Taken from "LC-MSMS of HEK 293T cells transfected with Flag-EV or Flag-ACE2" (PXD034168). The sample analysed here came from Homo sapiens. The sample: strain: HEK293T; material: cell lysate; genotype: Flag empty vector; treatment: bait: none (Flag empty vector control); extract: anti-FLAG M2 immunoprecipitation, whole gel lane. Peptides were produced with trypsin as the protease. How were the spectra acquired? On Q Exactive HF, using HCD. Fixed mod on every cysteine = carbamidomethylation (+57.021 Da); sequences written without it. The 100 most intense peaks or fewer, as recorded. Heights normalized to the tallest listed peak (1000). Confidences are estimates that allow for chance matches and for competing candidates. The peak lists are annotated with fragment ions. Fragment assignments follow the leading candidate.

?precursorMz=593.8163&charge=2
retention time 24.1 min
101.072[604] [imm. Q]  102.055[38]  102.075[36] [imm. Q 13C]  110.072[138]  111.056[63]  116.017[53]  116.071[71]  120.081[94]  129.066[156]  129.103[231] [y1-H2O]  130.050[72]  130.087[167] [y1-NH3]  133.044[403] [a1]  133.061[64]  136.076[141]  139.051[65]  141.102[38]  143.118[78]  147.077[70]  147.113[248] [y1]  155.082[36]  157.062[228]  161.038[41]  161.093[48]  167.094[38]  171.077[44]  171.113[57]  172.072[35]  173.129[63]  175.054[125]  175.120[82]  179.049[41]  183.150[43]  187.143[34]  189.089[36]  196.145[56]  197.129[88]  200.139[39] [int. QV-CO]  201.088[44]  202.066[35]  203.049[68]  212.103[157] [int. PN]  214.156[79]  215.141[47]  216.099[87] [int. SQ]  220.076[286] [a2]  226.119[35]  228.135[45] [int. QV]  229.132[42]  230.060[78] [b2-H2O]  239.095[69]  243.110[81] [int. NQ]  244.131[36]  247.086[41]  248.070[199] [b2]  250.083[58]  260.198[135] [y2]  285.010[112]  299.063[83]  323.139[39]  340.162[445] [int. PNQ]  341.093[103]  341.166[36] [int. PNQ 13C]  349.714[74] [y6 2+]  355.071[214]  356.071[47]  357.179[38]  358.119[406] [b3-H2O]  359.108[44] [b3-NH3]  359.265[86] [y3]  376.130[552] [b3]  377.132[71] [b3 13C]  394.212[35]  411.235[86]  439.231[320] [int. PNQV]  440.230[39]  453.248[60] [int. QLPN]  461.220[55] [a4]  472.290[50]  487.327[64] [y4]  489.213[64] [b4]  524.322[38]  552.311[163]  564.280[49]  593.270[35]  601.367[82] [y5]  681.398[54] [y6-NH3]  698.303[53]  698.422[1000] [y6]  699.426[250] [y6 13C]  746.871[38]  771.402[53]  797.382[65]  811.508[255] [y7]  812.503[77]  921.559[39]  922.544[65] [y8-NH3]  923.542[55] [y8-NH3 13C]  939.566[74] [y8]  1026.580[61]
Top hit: CSQLPNQVLK [0.99]
Mods: only the fixed ones; Precursor mass error: +0.4 ppm; Intensity explained: 62%; Bonds covered: 8 of 9; From protein: EH domain-containing protein 4 (EHD4, Q9H223); Species: Homo sapiens; Observed mass: 1185.618 Da; Order taken from the database: C1-S2